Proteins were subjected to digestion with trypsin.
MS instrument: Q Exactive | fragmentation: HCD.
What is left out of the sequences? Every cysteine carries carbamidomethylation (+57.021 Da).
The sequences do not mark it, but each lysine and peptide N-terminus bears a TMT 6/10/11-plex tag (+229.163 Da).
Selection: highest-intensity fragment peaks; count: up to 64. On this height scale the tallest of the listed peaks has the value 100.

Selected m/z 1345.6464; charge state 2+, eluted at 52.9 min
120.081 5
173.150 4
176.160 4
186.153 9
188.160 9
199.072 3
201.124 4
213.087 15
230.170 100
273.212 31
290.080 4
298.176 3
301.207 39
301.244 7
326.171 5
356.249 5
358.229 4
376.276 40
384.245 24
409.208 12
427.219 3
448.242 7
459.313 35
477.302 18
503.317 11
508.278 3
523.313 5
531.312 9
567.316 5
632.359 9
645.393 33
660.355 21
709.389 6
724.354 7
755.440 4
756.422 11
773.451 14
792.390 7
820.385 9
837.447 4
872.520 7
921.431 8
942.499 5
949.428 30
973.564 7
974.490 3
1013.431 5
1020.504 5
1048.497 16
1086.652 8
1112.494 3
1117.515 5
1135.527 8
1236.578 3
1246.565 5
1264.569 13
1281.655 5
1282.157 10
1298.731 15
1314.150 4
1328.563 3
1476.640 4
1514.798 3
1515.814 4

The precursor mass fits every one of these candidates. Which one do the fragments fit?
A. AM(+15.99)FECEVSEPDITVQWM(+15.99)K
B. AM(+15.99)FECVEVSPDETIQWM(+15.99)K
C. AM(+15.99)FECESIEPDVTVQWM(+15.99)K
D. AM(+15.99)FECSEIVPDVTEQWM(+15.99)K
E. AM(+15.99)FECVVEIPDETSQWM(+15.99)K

Choice A, AM(+15.99)FECEVSEPDITVQWM(+15.99)K.

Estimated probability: 0.99
Peak annotations: y1 +K = 376.276 | y2 +M(+15.99) = 523.313 | y3 +W = 709.389 | y4 +Q = 837.447 | y15(2+) = 1048.497 | b1 +A = 301.207 | b2 +M(+15.99) = 448.242 | b4 +FE = 724.354 | b6 +CE = 1013.431 | b7 +V = 1112.494 | b9 +SE = 1328.563 | y2-64 = 459.313 | y3-64 = 645.393 | y4-64 = 773.451 | y5-64 = 872.520 | y6-64 = 973.564 | y7-64 = 1086.652 | y9-64 = 1298.731 | y11-64 = 1514.798 | b2-64 = 384.245 | b3-64 = 531.312 | b4-64 = 660.355 | b5-64 = 820.385 | b6-64 = 949.428 | b8-64 = 1135.527 | b9-64 = 1264.569 | a1 = 273.212 | a3 = 567.316 | int(PDI) = 326.171 | int(PDIT) = 427.219 | Imm-F = 120.081 | intact tag = 230.170 | y11-64 M+1 = 1515.814